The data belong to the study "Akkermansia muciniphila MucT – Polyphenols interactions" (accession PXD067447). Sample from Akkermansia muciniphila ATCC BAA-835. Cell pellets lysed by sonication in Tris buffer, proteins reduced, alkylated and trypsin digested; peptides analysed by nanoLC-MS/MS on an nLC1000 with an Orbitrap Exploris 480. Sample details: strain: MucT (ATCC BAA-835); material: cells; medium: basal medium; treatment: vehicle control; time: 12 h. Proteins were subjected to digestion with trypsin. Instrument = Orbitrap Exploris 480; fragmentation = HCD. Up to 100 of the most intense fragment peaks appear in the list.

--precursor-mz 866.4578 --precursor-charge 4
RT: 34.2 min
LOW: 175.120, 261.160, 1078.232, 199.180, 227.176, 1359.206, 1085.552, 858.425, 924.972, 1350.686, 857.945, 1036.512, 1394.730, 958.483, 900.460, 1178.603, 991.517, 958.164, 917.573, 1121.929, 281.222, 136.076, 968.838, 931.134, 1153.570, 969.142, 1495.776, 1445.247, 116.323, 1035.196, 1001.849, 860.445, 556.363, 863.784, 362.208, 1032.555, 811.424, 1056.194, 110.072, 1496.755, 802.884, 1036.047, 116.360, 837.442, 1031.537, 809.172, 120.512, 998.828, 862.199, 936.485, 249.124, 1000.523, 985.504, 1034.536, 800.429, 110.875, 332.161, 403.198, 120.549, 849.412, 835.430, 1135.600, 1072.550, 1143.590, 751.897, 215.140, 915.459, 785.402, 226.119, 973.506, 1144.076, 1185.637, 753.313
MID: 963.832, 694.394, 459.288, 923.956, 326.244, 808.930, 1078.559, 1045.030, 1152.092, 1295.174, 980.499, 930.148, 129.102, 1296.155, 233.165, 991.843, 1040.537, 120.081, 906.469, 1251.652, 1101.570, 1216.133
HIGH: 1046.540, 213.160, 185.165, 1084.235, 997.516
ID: VLIFTTAQSAKTLELDDNDNLQDTFIPKRR
Confidence in the match: high
Elemental formula: C152H248N42O50
Matched intensity: 74%
Source protein: Prepilin-type N-terminal cleavage/methylation domain-containing protein (Amuc_0394, B2UNC1)
Taxon: Akkermansia muciniphila
Neutral mass: 3461.802 Da
Assignments:
ion	m/z
imm(F)	120.081
y1	175.120
a2	185.165
int. LI-CO	199.180
b2	213.160
int. TL	215.140
int. LI	227.176
int. IF-CO	233.165
int. FT	249.124
int. IF	261.160
b3	326.244
int. IFT	362.208
y7^2	459.288
y4	556.363
y11^2	694.394
y12^2	751.897
y13-NH3^2	800.429
y13^2	808.930
y14-NH3^2	857.945
parent-NH3^4	862.199
y22^3	863.784
y23^3	906.469
y15-NH3^2	915.459
y7	917.573
y15^2	923.956
y24^3	930.148
y25^3	963.832
y16^2	980.499
y26^3	997.516
y17-NH3^2	1036.512
y17^2	1045.030
y27^3	1046.540
y28^3	1084.235
y18^2	1101.570
y29^3	1121.929
b21-NH3^2	1143.590
b21^2	1152.092
b22^2	1216.133
y21^2	1251.652
y22^2	1295.174
y23-NH3^2	1350.686
y23^2	1359.206
y24^2	1394.730
y25^2	1445.247
y26^2	1495.776